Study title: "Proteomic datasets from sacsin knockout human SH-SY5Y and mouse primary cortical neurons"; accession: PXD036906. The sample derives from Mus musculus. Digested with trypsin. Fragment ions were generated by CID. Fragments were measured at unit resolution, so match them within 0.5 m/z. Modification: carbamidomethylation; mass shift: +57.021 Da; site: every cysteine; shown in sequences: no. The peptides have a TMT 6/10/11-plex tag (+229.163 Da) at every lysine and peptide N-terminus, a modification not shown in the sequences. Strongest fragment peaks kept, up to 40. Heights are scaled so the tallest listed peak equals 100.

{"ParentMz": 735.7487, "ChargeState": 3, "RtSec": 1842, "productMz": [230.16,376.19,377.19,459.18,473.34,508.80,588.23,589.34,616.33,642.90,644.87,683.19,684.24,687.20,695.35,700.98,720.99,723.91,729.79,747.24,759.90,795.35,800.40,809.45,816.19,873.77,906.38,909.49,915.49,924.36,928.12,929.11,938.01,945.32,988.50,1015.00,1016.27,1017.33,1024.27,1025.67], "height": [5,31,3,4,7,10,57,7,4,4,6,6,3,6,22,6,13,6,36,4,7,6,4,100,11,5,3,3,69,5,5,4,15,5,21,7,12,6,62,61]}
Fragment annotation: 376.19 -> y1, 945.32 -> y4, 1016.27 -> y5, 508.80 -> y5++, 616.33 -> y7++, 644.87 -> y8++, 695.35 -> y9++, 759.90 -> y10++, 873.77 -> y12++, 909.49 -> y13++, 938.01 -> y14++, 687.20 -> b5, 816.19 -> b6, 915.49 -> b14++, 906.38 -> b14-H2O++, 588.23 -> y3 or b4, 809.45 -> y11++ or b12++, 729.79 -> precursor-H2O+++, 377.19 -> y1 iso1, 1017.33 -> y5 iso1
Shortlist: {"TGAEVETGSQAKPDK": "near certain, 99%"}
Elemental formula: C86[13C]12H164N21[15N]3O32; Calculated monoisotopic mass: 2204.2257 Da; Explained intensity: 63%; Bond coverage: 10 of 14; Protein's organism: Mus musculus; Observed mass: 2204.224 Da; Residues whose order the peaks leave open: E4-V5, S9-Q10, K12-D14